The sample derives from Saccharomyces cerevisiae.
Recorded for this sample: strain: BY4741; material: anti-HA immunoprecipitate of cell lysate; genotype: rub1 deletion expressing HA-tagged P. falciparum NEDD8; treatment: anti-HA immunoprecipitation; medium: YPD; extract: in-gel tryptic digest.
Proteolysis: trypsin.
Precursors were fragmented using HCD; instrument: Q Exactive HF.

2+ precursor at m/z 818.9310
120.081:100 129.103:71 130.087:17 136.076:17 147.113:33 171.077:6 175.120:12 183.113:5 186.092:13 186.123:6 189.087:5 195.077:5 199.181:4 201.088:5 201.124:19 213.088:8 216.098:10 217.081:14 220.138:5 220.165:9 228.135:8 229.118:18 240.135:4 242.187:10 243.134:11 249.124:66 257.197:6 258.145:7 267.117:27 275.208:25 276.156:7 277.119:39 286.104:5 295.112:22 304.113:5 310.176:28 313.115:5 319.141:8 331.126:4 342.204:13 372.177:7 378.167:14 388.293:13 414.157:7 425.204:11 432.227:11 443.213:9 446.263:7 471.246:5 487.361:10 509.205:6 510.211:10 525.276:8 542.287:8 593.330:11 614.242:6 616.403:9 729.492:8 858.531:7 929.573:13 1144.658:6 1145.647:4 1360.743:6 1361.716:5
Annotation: {"y(1)": 147.11, "y(2)": 275.21, "y(3)": 388.29, "y(4)": 487.36, "y(5)": 616.40, "y(6)": 729.49, "y(7)": 858.53, "y(8)": 929.57, "y(10)": 1144.66, "y(12)": 1360.74, "b(2)": 277.12, "b(3)": 378.17, "y(1)-H2O": 129.10, "y(1)-NH3": 130.09, "y(2)-H2O": 257.20, "a(2)": 249.12, "int(TD-CO)": 189.09, "int(AE)": 201.09, "int(EV-CO)": 201.12, "int(SQ)": 216.10, "int(TD)": 217.08, "int(EV)": 229.12, "int(IK)": 242.19, "int(EI)": 243.13, "int(TDS-H2O)": 286.10, "int(TDS)": 304.11, "int(DSQ-H2O)": 313.12, "int(DSQ)": 331.13, "int(IEV)": 342.20, "int(EIE)": 372.18, "int(AEIE)": 443.21, "int(EIEV)": 471.25, "Imm-F": 120.08}
Top hit: FETDSQAEIEVIKK
Match confidence: 0.99
Other candidates: -
Molecular formula: C72H117N17O26
Share of listed intensity explained: 67%
Bonds covered: 11 of 13
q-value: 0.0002
From protein: C-1-tetrahydrofolate synthase, mitochondrial (MIS1, P09440)
Organism: Saccharomyces cerevisiae
Observed mass: 1635.847 Da